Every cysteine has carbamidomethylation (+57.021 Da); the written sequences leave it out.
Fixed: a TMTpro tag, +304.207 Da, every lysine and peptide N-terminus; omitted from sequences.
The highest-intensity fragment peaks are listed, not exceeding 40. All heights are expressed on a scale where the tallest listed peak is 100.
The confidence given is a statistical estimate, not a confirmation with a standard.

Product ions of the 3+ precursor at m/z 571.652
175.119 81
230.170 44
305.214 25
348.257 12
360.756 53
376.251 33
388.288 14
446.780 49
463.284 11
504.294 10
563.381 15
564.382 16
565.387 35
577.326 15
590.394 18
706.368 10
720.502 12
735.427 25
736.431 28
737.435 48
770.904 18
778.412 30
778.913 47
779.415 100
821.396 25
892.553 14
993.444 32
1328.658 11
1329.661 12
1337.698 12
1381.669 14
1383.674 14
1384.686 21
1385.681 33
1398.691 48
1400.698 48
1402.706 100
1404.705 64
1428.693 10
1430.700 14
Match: ASNEDGDIKR (prob. 0.99)
Theoretical neutral mass: 1711.9350 Da
Intensity explained: 34%
Cleavages seen: 7 of 9
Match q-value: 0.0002
Taxon: Homo sapiens
Observed mass: 1711.934 Da
Order not shown by the fragments: G6-D7, I8-K9
Peaks accounted for: 175.119 [y_1]; 720.502 [y_3]; 360.756 [y_3^2]; 892.553 [y_5]; 446.780 [y_5^2]; 504.294 [y_6^2]; 1337.698 [y_9]; 376.251 [b_1]; 463.284 [b_2]; 577.326 [b_3]; 706.368 [b_4]; 821.396 [b_5]; 993.444 [b_7]; 590.394 [y_2-NH3]; 348.257 [a_1]; 305.214 [whole tag]

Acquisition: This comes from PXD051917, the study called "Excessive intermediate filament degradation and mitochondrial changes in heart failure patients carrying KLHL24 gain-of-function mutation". Biological source: Homo sapiens. Proteins were cut into peptides with trypsin. For these measurements the instrument was Orbitrap Exploris 480 and fragmentation was done by HCD.